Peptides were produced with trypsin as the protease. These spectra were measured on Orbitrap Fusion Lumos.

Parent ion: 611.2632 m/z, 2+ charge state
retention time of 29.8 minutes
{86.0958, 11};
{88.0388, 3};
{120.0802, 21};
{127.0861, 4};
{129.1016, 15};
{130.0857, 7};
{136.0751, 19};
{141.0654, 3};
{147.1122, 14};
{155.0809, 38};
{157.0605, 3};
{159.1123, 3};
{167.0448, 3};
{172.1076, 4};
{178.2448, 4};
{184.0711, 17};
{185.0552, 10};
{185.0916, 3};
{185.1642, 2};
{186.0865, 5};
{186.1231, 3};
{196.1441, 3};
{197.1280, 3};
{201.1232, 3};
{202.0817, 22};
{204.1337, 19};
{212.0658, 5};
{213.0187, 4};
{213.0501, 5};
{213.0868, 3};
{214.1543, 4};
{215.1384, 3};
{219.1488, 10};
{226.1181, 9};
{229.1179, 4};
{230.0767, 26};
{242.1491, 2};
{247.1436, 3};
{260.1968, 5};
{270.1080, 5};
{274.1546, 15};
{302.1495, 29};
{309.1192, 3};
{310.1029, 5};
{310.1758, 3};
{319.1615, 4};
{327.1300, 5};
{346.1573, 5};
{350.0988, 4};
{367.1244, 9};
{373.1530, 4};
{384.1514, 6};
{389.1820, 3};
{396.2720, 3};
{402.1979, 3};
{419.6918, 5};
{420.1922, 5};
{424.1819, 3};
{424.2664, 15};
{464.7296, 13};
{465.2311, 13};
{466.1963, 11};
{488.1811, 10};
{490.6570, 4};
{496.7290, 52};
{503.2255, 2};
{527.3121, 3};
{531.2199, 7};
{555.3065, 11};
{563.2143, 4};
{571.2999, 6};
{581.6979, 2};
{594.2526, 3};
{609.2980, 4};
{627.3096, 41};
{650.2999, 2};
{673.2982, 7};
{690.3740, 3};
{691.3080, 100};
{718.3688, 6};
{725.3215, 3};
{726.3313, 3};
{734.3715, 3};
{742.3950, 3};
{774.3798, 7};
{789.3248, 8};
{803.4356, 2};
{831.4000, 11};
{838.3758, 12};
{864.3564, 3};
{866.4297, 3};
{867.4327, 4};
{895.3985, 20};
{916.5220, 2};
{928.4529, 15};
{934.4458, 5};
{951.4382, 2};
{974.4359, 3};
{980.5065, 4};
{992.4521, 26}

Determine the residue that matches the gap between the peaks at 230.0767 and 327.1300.
The gap is 97.0533, which matches proline (P), residue mass 97.0528.

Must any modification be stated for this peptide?
Yes, oxidation on M8.

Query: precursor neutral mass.
1220.512 Da, where the mass equals 2 times (m/z − 1.00728).

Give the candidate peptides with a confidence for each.
NDPGFPQM(ox)DGK
Probability correct: 99%
Other candidates: -

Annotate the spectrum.
| m/z | ion |
|---|---|
| 691.31 | y6 |
| 496.73 | y9 2+ |
| 627.31 | y6-CH4SO |
| 155.08 | int(PG) |
| 302.15 | int(PGF) |
| 992.45 | y9 |
| 230.08 | b2 |
| 202.08 | a2 |
| 120.08 | F immonium |
| 895.40 | y8 |
| 204.13 | y2 |
| 129.10 | y1-H2O |
| 928.45 | y9-CH4SO |
| 147.11 | y1 |
| 465.23 | y9-CH4SO 2+ 13C |
| 464.73 | y9-CH4SO 2+ |
| 838.38 | y7 |
| 831.40 | y8-CH4SO |
| 466.20 | y4 |
| 488.18 | int(PQM(ox)D) |
| 226.12 | int(PQ) |
| 367.12 | b4-NH3 |
| 774.38 | y7-CH4SO |
| 531.22 | b5 |
| 130.09 | y1-NH3 |
| 673.30 | y6-H2O |
| 384.15 | b4 |
| 327.13 | b3 |
| 270.11 | int(DPG) |
| 212.07 | b2-H2O |
| 213.05 | b2-NH3 |
| 346.16 | y6 2+ |
| 310.10 | b3-NH3 |
| 420.19 | y7 2+ 13C |
| 419.69 | y7 2+ |
| 319.16 | y3 |
| 127.09 | int(PG-CO) |
| 373.15 | int(PQM(ox)) |
| 974.44 | y9-H2O |
| 88.04 | D immonium |
| 594.25 | y5 |
| 186.12 | y2-H2O |
| 402.20 | y4-CH4SO |
| 309.12 | b3-H2O |
| 185.09 | int(DP-CO) |
| 213.09 | int(DP) |
| 503.23 | a5 |

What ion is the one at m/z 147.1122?
What appears at m/z 147.1122 is y1, namely the last residue (K), charge 1+.

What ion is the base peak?
m/z 691.3080 is identified as y6, representing the last 6 residues (PQMDGK), charge 1+.

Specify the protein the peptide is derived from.
Uncharacterized protein (CTI16_06305, A0A0S3UIW9), residues 27 to 37; number of other genes with the same peptide: 3.